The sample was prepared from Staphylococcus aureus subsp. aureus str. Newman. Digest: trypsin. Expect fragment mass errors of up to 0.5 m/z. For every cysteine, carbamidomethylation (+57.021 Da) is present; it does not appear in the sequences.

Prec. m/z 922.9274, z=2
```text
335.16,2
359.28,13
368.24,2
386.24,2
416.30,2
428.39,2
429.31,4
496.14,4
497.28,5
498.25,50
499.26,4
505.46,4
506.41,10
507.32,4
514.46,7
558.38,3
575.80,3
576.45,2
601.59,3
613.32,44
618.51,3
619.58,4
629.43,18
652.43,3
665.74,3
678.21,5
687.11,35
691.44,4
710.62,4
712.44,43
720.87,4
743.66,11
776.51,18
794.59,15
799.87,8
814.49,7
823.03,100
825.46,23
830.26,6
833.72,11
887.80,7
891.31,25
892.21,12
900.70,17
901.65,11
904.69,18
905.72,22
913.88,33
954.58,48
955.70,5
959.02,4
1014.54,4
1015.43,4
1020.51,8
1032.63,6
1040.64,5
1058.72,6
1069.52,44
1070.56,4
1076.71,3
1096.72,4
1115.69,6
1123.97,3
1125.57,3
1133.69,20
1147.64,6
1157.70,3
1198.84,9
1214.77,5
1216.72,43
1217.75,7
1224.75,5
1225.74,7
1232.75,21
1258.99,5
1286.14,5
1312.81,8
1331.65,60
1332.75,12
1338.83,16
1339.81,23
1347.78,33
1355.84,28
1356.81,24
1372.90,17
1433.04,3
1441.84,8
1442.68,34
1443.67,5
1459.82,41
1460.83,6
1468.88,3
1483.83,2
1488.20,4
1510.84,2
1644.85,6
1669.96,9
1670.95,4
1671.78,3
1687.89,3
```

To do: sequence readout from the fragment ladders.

Converting the precursor at m/z 922.9274 (2+) to neutral mass gives 1843.840 Da.

y ions: C-terminus first, starting mass water plus a proton (19.018):
y2 335.16: +316.14 = a gap (could be C(+57.02) + R, in either order)
y3 498.25: +163.09 = Y
y4 613.32: +115.07 = D
y5 712.44: +99.12 = V
y6 825.46: +113.02 = L/I
y7 954.58: +129.12 = E
y8 1069.52: +114.94 = D
y9 1216.72: +147.20 = F
y10 1331.65: +114.93 = D
y11 1459.82: +128.17 = K/Q
y13 1644.85: +185.03 = a gap (could be A + N, or G + K/Q, in either order)
Remainder from the last y ion to MH+: 200.00 = a gap (could be A + E, or L/I + S, or T + V, in either order)

The b-ion series, read from the N-terminus, with a start of 1.007 (one proton):
b 386.24: +385.23 = a stretch that the mass alone does not identify
b 514.46: +128.22 = K/Q
b 629.43: +114.97 = D
b 776.51: +147.08 = F
b 1020.51: +244.00 = a gap (could be D + E, or F + P, or L/I + M, or M(+15.99) + P, in either order)
b 1133.69: +113.18 = L/I
b 1232.75: +99.06 = V
b 1347.78: +115.03 = D
b 1510.84: +163.06 = Y
What remains between the final b ion and the whole peptide (MH+, less water)? 316.00 = a gap (could be C(+57.02) + R, in either order)

These singly charged ions give only part of the sequence: (200.00 Da)(185.03 Da)(K/Q)DFDELVDY(316.14 Da). L is written for L/I.

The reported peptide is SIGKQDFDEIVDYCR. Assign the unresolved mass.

200.00: SI, 200.116 by calculation
185.03: GK, 185.116 by calculation
316.14: C[+57.0215]R, 316.132 by calculation
Peptide mass: 1843.841 Da (calculated).

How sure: 0.99
Annotation: {"335.16": "y2", "498.25": "y3", "613.32": "y4", "712.44": "y5", "825.46": "y6", "954.58": "y7", "1069.52": "y8", "1216.72": "y9", "1331.65": "y10", "1459.82": "y11", "794.59": "y12^2", "1644.85": "y13", "823.03": "y13^2", "386.24": "b4", "514.46": "b5", "629.43": "b6", "776.51": "b7", "1020.51": "b9", "1133.69": "b10", "1232.75": "b11", "1347.78": "b12", "1510.84": "b13", "1442.68": "y11-NH3", "368.24": "b4-H2O", "497.28": "b5-NH3", "1115.69": "b10-H2O", "1214.77": "b11-H2O", "913.88": "precursor-H2O^2", "499.26": "y3+i", "955.70": "y7+i", "1070.56": "y8+i", "1217.75": "y9+i", "1332.75": "y10+i", "1443.67": "y11-NH3+i", "1460.83": "y11+i"}